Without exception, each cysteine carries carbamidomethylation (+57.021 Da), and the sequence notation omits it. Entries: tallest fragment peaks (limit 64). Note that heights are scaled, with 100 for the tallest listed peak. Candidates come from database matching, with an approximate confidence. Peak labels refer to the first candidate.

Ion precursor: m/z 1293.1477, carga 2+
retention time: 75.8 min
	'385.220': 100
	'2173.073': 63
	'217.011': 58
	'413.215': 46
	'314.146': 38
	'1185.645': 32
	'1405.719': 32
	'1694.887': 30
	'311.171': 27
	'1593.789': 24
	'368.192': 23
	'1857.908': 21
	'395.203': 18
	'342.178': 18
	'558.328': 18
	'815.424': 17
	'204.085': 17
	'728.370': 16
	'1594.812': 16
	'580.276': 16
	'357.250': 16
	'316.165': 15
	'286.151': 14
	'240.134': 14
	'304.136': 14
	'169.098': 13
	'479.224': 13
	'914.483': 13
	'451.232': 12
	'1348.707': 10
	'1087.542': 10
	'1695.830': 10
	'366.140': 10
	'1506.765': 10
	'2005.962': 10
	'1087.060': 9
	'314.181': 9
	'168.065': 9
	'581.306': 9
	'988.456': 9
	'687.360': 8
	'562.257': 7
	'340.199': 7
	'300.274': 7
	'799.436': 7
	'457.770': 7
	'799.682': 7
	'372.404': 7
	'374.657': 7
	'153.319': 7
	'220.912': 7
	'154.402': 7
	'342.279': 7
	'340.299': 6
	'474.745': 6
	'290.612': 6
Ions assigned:
  169.10 internal PA
  286.15 a5
  314.15 b5
  316.17 internal PAF
  357.25 y3
  385.22 a6
  395.20 b6-H2O
  413.22 b6
  479.22 internal PAFY
  558.33 y6
  580.28 internal PAFYT
  581.31 b8
  687.36 y7
  728.37 b9
  815.42 y8
  914.48 y9
  1087.06 y21++
  1185.65 y12
  1348.71 y13
  1405.72 y14
  1506.77 y15
  1593.79 y16
  1694.89 y17
  1857.91 y18
  2173.07 y21
Potential peptides:
1. AGGAGVPAFYTSTGYGTLVQEGGSPIK	99%
Modifications: none | Formula: C116H177N29O38 | Precursor error: -0.0 ppm | Matched intensity: 62% | Neutral mass: 2584.281 Da | Residues whose order the peaks leave open: A1-G5, P7-A8, G16-L18, G22-S24, P25-K27

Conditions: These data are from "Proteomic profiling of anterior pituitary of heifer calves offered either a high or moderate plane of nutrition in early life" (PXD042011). In terms of species, the sample is from Bos taurus. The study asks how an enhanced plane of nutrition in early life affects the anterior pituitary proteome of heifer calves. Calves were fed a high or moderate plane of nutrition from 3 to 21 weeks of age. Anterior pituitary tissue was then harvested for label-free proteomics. Protein cleavage by trypsin. Which instrument and fragmentation? Q Exactive HF and HCD.